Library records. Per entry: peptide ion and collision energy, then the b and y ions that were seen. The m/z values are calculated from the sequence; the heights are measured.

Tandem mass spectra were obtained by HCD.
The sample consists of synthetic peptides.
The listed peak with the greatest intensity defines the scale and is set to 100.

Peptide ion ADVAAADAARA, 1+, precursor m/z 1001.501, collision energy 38
187.071 | 11 (b2); 246.156 | 11 (y2); 286.140 | 51 (b3); 317.193 | 45 (y3);
357.177 | 41 (b4); 388.230 | 100 (y4); 428.214 | 32 (b5); 499.251 | 10 (b6);
503.257 | 7 (y5); 574.294 | 5 (y6); 614.278 | 11 (b7); 645.331 | 5 (y7);
685.315 | 5 (b8); 716.369 | 4 (y8); 815.437 | 55 (y9); 912.453 | 5 (b10);
930.464 | 49 (y10)

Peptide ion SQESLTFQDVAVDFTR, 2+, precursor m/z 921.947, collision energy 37
175.119 | 28 (y1); 216.098 | 97 (b2); 276.167 | 11 (y2); 345.140 | 27 (b3);
423.235 | 100 (y3); 432.173 | 9 (b4); 538.262 | 33 (y4); 545.257 | 2 (b5);
637.330 | 17 (y5); 646.304 | 2 (b6); 708.367 | 40 (y6); 807.436 | 78 (y7);
922.463 | 47 (y8); 1050.521 | 46 (y9); 1197.590 | 65 (y10); 1298.638 | 83 (y11);
1411.722 | 20 (y12); 1498.754 | 22 (y13); 1627.796 | 12 (y14)

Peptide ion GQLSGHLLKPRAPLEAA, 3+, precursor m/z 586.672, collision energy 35
161.092 | 46 (y2); 186.087 | 100 (b2); 290.135 | 2 (y3); 299.171 | 9 (b3);
386.203 | 2 (b4); 500.271 | 3 (y5); 571.309 | 1 (y6); 580.284 | 11 (b6);
594.354 | 3 (b11^2+); 629.873 | 3 (b12^2+); 658.396 | 4 (y12^2+); 678.399 | 3 (b13^2+);
686.907 | 8 (y13^2+); 693.368 | 15 (b7); 727.410 | 3 (y7); 730.423 | 17 (y14^2+);
734.941 | 10 (b14^2+); 786.965 | 27 (y15^2+); 799.462 | 26 (b15^2+); 806.452 | 13 (b8);
824.462 | 59 (y8); 834.981 | 5 (b16^2+); 934.547 | 6 (b9); 952.557 | 27 (y9);
1065.641 | 34 (y10); 1178.726 | 17 (y11)

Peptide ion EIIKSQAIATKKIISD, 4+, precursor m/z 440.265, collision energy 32
134.045 | 79 (y1); 221.077 | 99 (y2); 402.745 | 28 (y7^2+); 438.263 | 42 (y8^2+);
468.280 | 65 (y13^3+); 494.806 | 30 (y9^2+); 505.975 | 57 (y14^3+); 528.308 | 33 (b10^2+);
530.324 | 52 (y10^2+); 575.340 | 26 (y5); 594.353 | 14 (y11^2+); 637.869 | 100 (y12^2+);
701.917 | 55 (y13^2+); 703.435 | 30 (y6); 804.483 | 31 (y7); 875.520 | 53 (y8)

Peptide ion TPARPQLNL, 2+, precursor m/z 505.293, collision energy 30
132.102 | 27 (y1); 199.108 | 26 (b2); 246.145 | 49 (y2); 270.145 | 8 (b3);
326.182 | 37 (b6^2+); 359.229 | 5 (y3); 382.724 | 44 (b7^2+); 426.246 | 52 (b4);
439.746 | 83 (b8^2+); 454.769 | 76 (y8^2+); 487.287 | 2 (y4); 523.299 | 3 (b5);
584.340 | 19 (y5); 651.357 | 67 (b6); 740.441 | 14 (y6); 764.441 | 100 (b7);
811.478 | 67 (y7); 878.484 | 45 (b8); 908.531 | 29 (y8)

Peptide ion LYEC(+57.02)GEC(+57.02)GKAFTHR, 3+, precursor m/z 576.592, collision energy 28
175.119 | 4 (y1); 277.155 | 15 (b2); 312.178 | 1 (y2); 316.169 | 1 (y5^2+);
406.197 | 2 (b3); 408.727 | 1 (y7^2+); 413.226 | 3 (y3); 488.743 | 4 (y8^2+);
553.264 | 1 (y9^2+); 560.294 | 3 (y4); 566.228 | 1 (b4); 581.775 | 16 (y10^2+);
631.331 | 6 (y5); 661.790 | 39 (y11^2+); 708.800 | 2 (b12^2+); 726.311 | 100 (y12^2+);
759.426 | 1 (y6); 807.843 | 38 (y13^2+); 816.448 | 2 (y7); 976.478 | 2 (y8);
1105.521 | 1 (y9); 1162.542 | 1 (y10)

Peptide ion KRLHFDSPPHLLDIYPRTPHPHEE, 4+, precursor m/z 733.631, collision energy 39
148.060 | 37 (y1); 268.177 | 66 (b4^2+); 277.103 | 12 (y2); 285.203 | 24 (b2);
341.711 | 17 (b5^2+); 399.224 | 26 (b6^2+); 414.162 | 95 (y3); 442.741 | 45 (b7^2+);
491.267 | 63 (b8^2+); 511.215 | 88 (y4); 535.346 | 38 (b4); 539.793 | 20 (b9^2+);
608.323 | 29 (b10^2+); 664.865 | 12 (b11^2+); 682.415 | 14 (b5); 721.407 | 13 (b12^2+);
745.326 | 11 (y6); 778.920 | 20 (b13^2+); 797.442 | 100 (b6); 884.474 | 38 (b7);
981.526 | 17 (b8); 1099.528 | 25 (y9)